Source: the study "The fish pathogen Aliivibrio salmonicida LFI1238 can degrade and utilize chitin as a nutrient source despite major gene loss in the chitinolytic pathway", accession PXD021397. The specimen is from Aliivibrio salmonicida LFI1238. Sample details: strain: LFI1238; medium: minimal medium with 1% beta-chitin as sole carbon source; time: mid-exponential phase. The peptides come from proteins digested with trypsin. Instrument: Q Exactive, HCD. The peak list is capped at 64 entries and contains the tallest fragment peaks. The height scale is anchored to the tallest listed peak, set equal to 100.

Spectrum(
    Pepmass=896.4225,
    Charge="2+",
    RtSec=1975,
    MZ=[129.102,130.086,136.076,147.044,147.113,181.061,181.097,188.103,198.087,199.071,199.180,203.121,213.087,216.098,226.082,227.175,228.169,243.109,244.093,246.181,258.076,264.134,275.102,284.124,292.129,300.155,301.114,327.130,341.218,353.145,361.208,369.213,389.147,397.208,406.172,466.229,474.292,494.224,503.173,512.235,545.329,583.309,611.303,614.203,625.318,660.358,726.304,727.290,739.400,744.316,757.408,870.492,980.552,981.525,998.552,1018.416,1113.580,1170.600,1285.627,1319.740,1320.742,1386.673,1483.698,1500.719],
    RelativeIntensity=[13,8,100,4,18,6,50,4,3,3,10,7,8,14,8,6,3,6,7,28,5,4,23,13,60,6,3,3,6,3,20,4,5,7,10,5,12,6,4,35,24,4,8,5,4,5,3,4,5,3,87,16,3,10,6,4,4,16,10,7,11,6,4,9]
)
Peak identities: {"y1-H2O": 129.102, "y1-NH3": 130.086, "Imm-Y": 136.076, "y1": 147.113, "internal NT-CO": 188.103, "internal NT-H2O": 198.087, "internal PD": 213.087, "internal NT": 216.098, "y2-H2O": 228.169, "internal QN": 243.109, "internal DQ": 244.093, "y2": 246.181, "a2": 264.134, "b2-NH3": 275.102, "internal PDA": 284.124, "b2": 292.129, "internal DAL": 300.155, "internal GDQ": 301.114, "y3": 361.208, "b3-NH3": 389.147, "internal LPDA": 397.208, "b3": 406.172, "y4": 474.292, "internal PDALD": 512.235, "y5": 545.329, "internal PDALDV": 611.303, "y6": 660.358, "y7-H2O": 739.400, "y7": 757.408, "y8": 870.492, "y9-NH3": 981.525, "y9": 998.552, "b9-NH3": 1018.416, "y10": 1113.580, "y11": 1170.600, "y12": 1285.627, "y13": 1386.673, "y14-NH3": 1483.698, "y14": 1500.719}
Sequence: YQNTDGDQLPDALDVK, probability 99%
Modified residues: none
Calculated monoisotopic mass: 1790.8323 Da
Precursor mass error: -1.0 ppm
Intensity explained: 78%
Bonds covered: 14 of 15
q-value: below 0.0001
Source protein: Exported protein (VSAL_II0969, B6ESN2)
Position in protein: 288-303
Organism: Aliivibrio salmonicida